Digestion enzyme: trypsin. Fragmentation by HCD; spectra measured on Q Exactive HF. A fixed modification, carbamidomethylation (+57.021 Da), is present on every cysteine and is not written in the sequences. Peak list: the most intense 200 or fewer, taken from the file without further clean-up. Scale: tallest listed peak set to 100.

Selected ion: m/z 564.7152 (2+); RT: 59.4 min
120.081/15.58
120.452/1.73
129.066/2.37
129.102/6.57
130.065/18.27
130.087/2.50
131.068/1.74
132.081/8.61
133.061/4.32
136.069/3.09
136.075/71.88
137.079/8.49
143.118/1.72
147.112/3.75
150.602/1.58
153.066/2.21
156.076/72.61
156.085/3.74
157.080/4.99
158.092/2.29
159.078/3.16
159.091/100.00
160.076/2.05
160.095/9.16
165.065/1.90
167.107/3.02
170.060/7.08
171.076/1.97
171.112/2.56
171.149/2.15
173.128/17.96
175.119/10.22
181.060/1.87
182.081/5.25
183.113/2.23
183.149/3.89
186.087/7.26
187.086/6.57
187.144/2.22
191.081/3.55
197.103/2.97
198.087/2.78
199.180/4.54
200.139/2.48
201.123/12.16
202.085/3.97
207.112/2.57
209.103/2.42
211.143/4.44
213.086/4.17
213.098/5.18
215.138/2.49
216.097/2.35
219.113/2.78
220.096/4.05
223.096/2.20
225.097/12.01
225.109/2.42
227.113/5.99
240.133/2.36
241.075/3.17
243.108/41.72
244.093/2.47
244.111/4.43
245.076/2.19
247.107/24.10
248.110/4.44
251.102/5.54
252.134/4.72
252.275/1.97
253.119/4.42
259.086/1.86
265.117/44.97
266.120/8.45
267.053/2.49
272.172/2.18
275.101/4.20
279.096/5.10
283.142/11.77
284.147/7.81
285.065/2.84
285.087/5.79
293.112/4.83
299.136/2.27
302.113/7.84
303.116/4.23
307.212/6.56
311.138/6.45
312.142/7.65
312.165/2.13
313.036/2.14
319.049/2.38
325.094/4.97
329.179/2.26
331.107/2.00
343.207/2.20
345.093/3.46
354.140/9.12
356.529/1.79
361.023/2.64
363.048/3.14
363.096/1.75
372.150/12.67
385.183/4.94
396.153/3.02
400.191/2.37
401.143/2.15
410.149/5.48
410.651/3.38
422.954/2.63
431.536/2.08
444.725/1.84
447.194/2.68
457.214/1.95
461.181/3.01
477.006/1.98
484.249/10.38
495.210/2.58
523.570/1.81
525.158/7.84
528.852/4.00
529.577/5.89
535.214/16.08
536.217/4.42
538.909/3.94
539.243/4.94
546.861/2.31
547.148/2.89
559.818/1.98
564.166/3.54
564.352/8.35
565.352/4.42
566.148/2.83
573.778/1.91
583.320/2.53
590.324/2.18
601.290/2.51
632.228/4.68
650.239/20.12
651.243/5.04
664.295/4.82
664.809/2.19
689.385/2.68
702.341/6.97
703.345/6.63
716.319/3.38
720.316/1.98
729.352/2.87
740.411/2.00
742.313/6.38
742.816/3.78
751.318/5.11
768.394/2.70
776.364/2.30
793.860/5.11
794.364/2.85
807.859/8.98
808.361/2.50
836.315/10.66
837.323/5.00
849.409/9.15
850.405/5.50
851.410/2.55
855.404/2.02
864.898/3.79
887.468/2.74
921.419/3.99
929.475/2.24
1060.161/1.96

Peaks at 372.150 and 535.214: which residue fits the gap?
Measured gap 163.064 versus residue mass 163.063: a match to tyrosine (Y).

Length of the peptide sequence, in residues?
Residue count: 8.

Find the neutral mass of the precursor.
From (m/z − 1.00728) × 2 we get 1127.416 Da.

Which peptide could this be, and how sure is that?
EYWDYESH (confidence 99%)

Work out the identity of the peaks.
ion	m/z
y1 +H	156.076
y2 +S	243.108
y3 +E	372.150
y4 +Y	535.214
y5 +D	650.239
y6 +W	836.315
b2 +EY	293.112
y2-18	225.097
y3-18	354.140
y5-18	632.228
b2-18	275.101
b3-18	461.181
a2	265.117
int(DY-28)	251.102
int(DY)	279.096
int(WD)	302.113
immonium Y	136.075
immonium W	159.091
immonium Y 13C	137.079
y1 13C	157.080
immonium W 13C	160.095
y2 13C	244.111
a2 13C	266.120
y4 13C	536.217
y5 13C	651.243
y6 13C	837.323

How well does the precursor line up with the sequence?
The error is -3.3 ppm, given a calculated m/z of 564.7171.